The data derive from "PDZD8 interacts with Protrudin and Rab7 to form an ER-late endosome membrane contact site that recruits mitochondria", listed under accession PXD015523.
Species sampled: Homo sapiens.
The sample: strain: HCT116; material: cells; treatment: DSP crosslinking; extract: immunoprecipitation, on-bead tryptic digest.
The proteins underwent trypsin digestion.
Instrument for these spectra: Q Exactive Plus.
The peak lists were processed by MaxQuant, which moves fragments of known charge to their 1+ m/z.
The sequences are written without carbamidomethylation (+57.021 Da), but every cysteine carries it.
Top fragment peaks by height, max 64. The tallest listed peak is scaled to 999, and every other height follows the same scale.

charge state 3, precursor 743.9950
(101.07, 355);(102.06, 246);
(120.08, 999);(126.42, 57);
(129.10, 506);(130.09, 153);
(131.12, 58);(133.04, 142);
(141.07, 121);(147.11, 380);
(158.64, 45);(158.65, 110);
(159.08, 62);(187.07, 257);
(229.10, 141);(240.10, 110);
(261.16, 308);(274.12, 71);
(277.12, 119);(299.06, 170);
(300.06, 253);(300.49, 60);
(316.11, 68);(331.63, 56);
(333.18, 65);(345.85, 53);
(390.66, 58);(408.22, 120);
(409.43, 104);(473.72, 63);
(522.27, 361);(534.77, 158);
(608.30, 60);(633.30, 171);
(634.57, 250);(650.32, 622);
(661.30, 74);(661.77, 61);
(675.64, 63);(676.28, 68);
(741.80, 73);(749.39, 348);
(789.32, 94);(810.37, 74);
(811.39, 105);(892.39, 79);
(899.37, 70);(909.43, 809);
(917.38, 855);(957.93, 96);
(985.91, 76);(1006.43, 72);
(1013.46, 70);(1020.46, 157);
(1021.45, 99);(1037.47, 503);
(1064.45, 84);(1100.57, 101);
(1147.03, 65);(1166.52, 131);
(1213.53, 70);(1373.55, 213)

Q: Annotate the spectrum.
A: 147.11 is y1 +K, 261.16 is y2 +N, 408.22 is y3 +F, 522.27 is y4 +N, 650.32 is y5 +Q, 749.39 is y6 +V, 909.43 is y7 +C, 1037.47 is y8 +Q, 1166.52 is y9 +E, 957.93 is y15(2+), 187.07 is b2 +AD, 316.11 is b3 +E, 789.32 is b7, 917.38 is b8 +Q, 1064.45 is b9 +F, 129.10 is y1-H2O, 130.09 is y1-NH3, 633.30 is y5-NH3, 892.39 is y7-NH3, 1020.46 is y8-NH3, 1013.46 is y16-H2O(2+), 899.37 is b8-H2O, 159.08 is a2, 277.12 is internal FE, 101.07 is immonium Q, 102.06 is immonium E, 120.08 is immonium F, 133.04 is immonium C(cam)

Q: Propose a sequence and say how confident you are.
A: {"ADETKDEQFEQCVQNFNK": "high"}

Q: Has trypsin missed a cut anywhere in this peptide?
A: Missed after K5; count 1.